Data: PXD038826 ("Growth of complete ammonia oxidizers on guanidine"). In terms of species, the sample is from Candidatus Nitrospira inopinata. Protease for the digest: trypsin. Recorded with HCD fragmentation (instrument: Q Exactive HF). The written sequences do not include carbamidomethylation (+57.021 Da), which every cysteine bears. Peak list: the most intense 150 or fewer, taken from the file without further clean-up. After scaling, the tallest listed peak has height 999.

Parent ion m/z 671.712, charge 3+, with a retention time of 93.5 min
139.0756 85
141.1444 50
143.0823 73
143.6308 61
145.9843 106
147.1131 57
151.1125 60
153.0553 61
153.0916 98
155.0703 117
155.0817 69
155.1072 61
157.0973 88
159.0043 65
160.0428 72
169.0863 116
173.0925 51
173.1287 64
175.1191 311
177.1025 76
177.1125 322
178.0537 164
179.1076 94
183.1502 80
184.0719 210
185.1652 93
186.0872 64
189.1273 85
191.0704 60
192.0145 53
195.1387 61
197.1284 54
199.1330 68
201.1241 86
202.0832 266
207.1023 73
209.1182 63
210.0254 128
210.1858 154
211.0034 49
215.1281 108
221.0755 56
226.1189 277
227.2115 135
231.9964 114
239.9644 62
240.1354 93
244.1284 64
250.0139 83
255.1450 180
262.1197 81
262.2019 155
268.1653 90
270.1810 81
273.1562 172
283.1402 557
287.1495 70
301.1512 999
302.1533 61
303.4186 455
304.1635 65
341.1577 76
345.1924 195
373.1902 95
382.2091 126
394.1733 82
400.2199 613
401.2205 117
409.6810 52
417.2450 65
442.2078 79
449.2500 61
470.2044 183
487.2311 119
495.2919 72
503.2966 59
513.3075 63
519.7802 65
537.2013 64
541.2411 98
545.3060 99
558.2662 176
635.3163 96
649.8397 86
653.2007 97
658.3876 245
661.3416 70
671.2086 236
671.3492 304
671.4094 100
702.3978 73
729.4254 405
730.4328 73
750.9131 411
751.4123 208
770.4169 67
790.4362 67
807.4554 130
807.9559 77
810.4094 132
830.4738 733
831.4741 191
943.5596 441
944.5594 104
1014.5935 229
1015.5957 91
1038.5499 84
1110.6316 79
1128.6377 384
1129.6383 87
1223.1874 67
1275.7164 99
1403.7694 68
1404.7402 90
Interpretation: (carb)-GTVVLPGAFNALTALQIER (more likely than not, 80%)
Peak identities: 175.1191 -> y1; 304.1635 -> y2; 417.2450 -> y3; 545.3060 -> y4; 273.1562 -> y4²⁺; 658.3876 -> y5; 729.4254 -> y6; 830.4738 -> y7; 943.5596 -> y8; 1014.5935 -> y9; 1128.6377 -> y10; 1275.7164 -> y11; 1403.7694 -> y13; 750.9131 -> y14²⁺; 807.4554 -> y15²⁺; 202.0832 -> b2; 301.1512 -> b3; 400.2199 -> b4; 513.3075 -> b5; 1110.6316 -> y10-H2O; 184.0719 -> b2-H2O; 283.1402 -> b3-H2O; 382.2091 -> b4-H2O; 495.2919 -> b5-H2O; 155.0817 -> PG internal; 173.0925 -> TA internal; 173.1287 -> TV-CO internal; 186.0872 -> NA internal; 201.1241 -> TV internal; 226.1189 -> PGA internal; 262.1197 -> FN internal; 268.1653 -> LPG internal; 373.1902 -> PGAF internal; 487.2311 -> PGAFN internal; 558.2662 -> PGAFNA internal; 302.1533 -> b3 13C; 401.2205 -> b4 13C; 730.4328 -> y6 13C; 751.4123 -> y14²⁺ 13C; 807.9559 -> y15²⁺ 13C; 831.4741 -> y7 13C; 944.5594 -> y8 13C; 1015.5957 -> y9 13C; 1129.6383 -> y10 13C